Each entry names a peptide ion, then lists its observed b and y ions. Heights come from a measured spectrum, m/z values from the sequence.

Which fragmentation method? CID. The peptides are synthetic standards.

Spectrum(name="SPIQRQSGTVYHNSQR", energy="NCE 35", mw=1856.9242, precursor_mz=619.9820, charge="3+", mzs=np.array([175.119, 195.608, 252.630, 298.176, 303.178, 321.159, 355.701, 390.210, 399.217, 402.691, 426.235, 427.728, 452.225, 478.251, 502.749, 504.252, 527.786, 531.260, 574.776, 582.336, 609.317, 638.805, 641.311, 677.847, 710.394, 716.856, 734.868, 778.384, 780.885, 797.426, 804.375, 837.427, 842.414, 854.448, 885.953, 903.443, 955.496, 1004.491, 1054.564, 1061.512, 1148.544, 1217.627]), intensities=np.array([0.03, 0.01, 0.03, 0.07, 0.03, 0.53, 0.03, 0.21, 0.06, 0.47, 0.13, 0.03, 0.21, 0.10, 0.16, 1.00, 0.21, 0.07, 0.10, 0.19, 0.21, 0.04, 0.99, 0.40, 0.09, 0.19, 0.27, 0.10, 0.50, 0.07, 0.97, 0.41, 0.29, 0.10, 0.03, 0.17, 0.23, 0.04, 0.39, 0.03, 0.01, 0.23]), ann=["y(1)+", "y(3)++", "y(4)++", "b(3)+", "y(2)+", "y(5)++", "b(6)++", "y(3)+", "b(7)++", "y(6)++", "b(4)+", "b(8)++", "y(7)++", "b(9)++", "y(8)++", "y(4)+", "b(10)++", "y(9)++", "y(10)++", "b(5)+", "b(11)++", "y(11)++", "y(5)+", "b(12)++", "b(6)+", "y(12)++", "b(13)++", "b(14)++", "y(13)++", "b(7)+", "y(6)+", "y(14)++", "b(15)++", "b(8)+", "y(15)++", "y(7)+", "b(9)+", "y(8)+", "b(10)+", "y(9)+", "y(10)+", "b(11)+"])

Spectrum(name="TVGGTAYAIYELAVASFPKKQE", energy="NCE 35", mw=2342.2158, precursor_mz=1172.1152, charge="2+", mzs=np.array([404.214, 487.251, 532.309, 629.362, 650.314, 721.352, 776.430, 811.943, 834.436, 847.462, 863.462, 928.993, 934.499, 964.512, 970.512, 997.499, 1015.036, 1033.568, 1034.559, 1043.546, 1072.057, 1098.589, 1104.605, 1121.591, 1126.542, 1217.689, 1239.626, 1310.663, 1346.731, 1409.731, 1480.768, 1509.795, 1567.800, 1622.879, 1693.916, 1714.869, 1856.979, 1928.016]), intensities=np.array([0.15, 0.01, 0.07, 0.95, 0.02, 0.04, 0.34, 0.02, 0.06, 0.05, 0.51, 0.08, 0.88, 0.13, 0.01, 0.05, 0.13, 0.52, 0.36, 0.13, 0.32, 0.43, 0.61, 0.06, 0.05, 0.37, 0.03, 0.06, 0.39, 0.07, 0.04, 1.00, 0.02, 0.37, 0.40, 0.01, 0.17, 0.05]), ann=["y(3)+", "b(6)+", "y(4)+", "y(5)+", "b(7)+", "b(8)+", "y(6)+", "y(14)++", "b(9)+", "y(15)++", "y(7)+", "y(16)++", "y(8)+", "y(17)++", "b(19)++", "b(10)+", "y(18)++", "y(9)+", "b(20)++", "y(19)++", "y(20)++", "b(21)++", "y(10)+", "y(21)++", "b(11)+", "y(11)+", "b(12)+", "b(13)+", "y(12)+", "b(14)+", "b(15)+", "y(13)+", "b(16)+", "y(14)+", "y(15)+", "b(17)+", "y(16)+", "y(17)+"])

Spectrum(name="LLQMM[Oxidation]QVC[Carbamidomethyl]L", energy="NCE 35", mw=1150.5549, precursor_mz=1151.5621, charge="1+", mzs=np.array([355.234, 486.274, 519.260, 633.310, 666.295, 761.368, 797.335, 860.437, 925.394, 1020.468, 1038.478]), intensities=np.array([0.01, 0.01, 0.03, 0.10, 0.08, 0.22, 0.09, 1.00, 0.12, 0.41, 0.02]), ann=["b(3)+", "b(4)+", "y(4)+", "b(5)+", "y(5)+", "b(6)+", "y(6)+", "b(7)+", "y(7)+", "b(8)+", "y(8)+"])

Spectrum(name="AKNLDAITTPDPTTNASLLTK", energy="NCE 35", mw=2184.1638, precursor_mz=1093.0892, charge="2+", mzs=np.array([361.245, 427.266, 542.293, 561.361, 613.330, 632.398, 726.414, 746.441, 827.462, 847.488, 879.960, 928.510, 969.513, 993.523, 1020.036, 1045.589, 1057.571, 1140.589, 1160.616, 1257.668, 1338.690, 1358.716, 1439.738, 1459.764, 1572.848, 1624.818, 1643.885, 1711.850, 1758.912, 1824.934, 1871.996, 1938.018]), intensities=np.array([0.02, 0.02, 0.10, 0.02, 0.04, 0.02, 0.18, 0.02, 0.10, 0.03, 0.01, 0.36, 0.02, 0.02, 0.02, 0.62, 0.03, 0.31, 0.03, 1.00, 0.02, 0.31, 0.01, 0.59, 0.14, 0.02, 0.23, 0.02, 0.05, 0.03, 0.02, 0.03]), ann=["y(3)+", "b(4)+", "b(5)+", "y(5)+", "b(6)+", "y(6)+", "b(7)+", "y(7)+", "b(8)+", "y(8)+", "y(17)++", "b(9)+", "b(19)++", "y(19)++", "b(20)++", "y(10)+", "y(20)++", "b(11)+", "y(11)+", "y(12)+", "b(13)+", "y(13)+", "b(14)+", "y(14)+", "y(15)+", "b(16)+", "y(16)+", "b(17)+", "y(17)+", "b(18)+", "y(18)+", "b(19)+"])

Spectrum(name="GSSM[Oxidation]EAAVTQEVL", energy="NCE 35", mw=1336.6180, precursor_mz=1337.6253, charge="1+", mzs=np.array([488.271, 579.208, 589.319, 650.245, 688.388, 749.313, 759.425, 830.462, 850.361, 959.504, 978.420, 1106.540, 1107.462, 1193.572, 1206.531]), intensities=np.array([0.01, 0.02, 0.01, 0.04, 0.03, 0.25, 0.02, 0.02, 0.09, 0.04, 0.13, 0.03, 0.40, 0.02, 1.00]), ann=["y(4)+", "b(6)+", "y(5)+", "b(7)+", "y(6)+", "b(8)+", "y(7)+", "y(8)+", "b(9)+", "y(9)+", "b(10)+", "y(10)+", "b(11)+", "y(11)+", "b(12)+"])

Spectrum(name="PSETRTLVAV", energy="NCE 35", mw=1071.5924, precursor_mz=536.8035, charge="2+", mzs=np.array([185.092, 189.123, 288.192, 314.135, 336.669, 393.211, 415.182, 442.745, 478.264, 488.277, 571.283, 658.425, 672.331, 759.472, 785.415, 884.484, 888.515, 955.521, 975.547]), intensities=np.array([0.03, 0.07, 0.02, 0.04, 0.02, 0.21, 0.06, 0.52, 1.00, 0.02, 0.07, 0.15, 0.02, 0.04, 0.16, 0.27, 0.06, 0.08, 0.05]), ann=["b(2)+", "y(2)+", "y(3)+", "b(3)+", "b(6)++", "b(7)++", "b(4)+", "b(8)++", "b(9)++", "y(9)++", "b(5)+", "y(6)+", "b(6)+", "y(7)+", "b(7)+", "b(8)+", "y(8)+", "b(9)+", "y(9)+"])

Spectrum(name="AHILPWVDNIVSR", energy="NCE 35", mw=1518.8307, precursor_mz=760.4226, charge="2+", mzs=np.array([322.187, 435.271, 543.291, 588.346, 599.833, 703.373, 718.404, 724.904, 802.442, 817.472, 932.499, 988.521, 1085.574, 1159.626, 1198.658, 1258.694, 1311.742]), intensities=np.array([0.31, 0.22, 0.02, 0.05, 0.01, 0.04, 0.01, 0.02, 0.02, 0.03, 0.03, 0.03, 1.00, 0.01, 0.23, 0.01, 0.15]), ann=["b(3)+", "b(4)+", "y(9)++", "y(5)+", "y(10)++", "y(6)+", "b(6)+", "y(12)++", "y(7)+", "b(7)+", "b(8)+", "y(8)+", "y(9)+", "b(10)+", "y(10)+", "b(11)+", "y(11)+"])

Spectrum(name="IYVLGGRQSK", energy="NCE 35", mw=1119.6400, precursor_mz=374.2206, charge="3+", mzs=np.array([277.155, 316.677, 422.754, 504.285, 632.347]), intensities=np.array([0.15, 0.05, 1.00, 0.60, 0.02]), ann=["b(2)+", "y(6)++", "y(8)++", "y(9)++", "y(6)+"])